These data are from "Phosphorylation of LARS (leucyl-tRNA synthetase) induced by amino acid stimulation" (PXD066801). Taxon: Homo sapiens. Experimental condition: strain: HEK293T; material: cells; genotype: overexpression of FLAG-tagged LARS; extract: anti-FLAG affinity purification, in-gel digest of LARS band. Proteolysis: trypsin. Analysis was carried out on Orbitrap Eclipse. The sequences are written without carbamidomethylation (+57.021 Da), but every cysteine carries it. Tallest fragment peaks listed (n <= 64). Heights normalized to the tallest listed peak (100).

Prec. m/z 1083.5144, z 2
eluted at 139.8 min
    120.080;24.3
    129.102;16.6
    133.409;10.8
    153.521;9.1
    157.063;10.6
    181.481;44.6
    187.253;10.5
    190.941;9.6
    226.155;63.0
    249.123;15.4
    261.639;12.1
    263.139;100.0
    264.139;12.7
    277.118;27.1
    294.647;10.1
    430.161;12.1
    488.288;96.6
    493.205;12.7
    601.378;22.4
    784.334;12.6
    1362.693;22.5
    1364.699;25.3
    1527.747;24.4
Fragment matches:
- F immonium, 120.080
- int PK, 226.155
- a2, 249.123
- y2, 263.139
- b2, 277.118
- y4, 488.288
- b4-H2O, 493.205
- y5, 601.378
- b6-H2O, 784.334
- y12, 1364.699
- y13, 1527.747
Call: EFFSQYGDVMDVFIPKPF - 90%
Elemental formula: C105H144N20O28S; Explained intensity: 70%; Bonds covered: 6 of 17; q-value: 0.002; Protein's organism: Homo sapiens; Precursor neutral mass: 2165.014 Da; Termini: one end was not made by the enzyme; Order not shown by the fragments: E1-F2, F3-Q5, G7-F13, P15-K16, P17-F18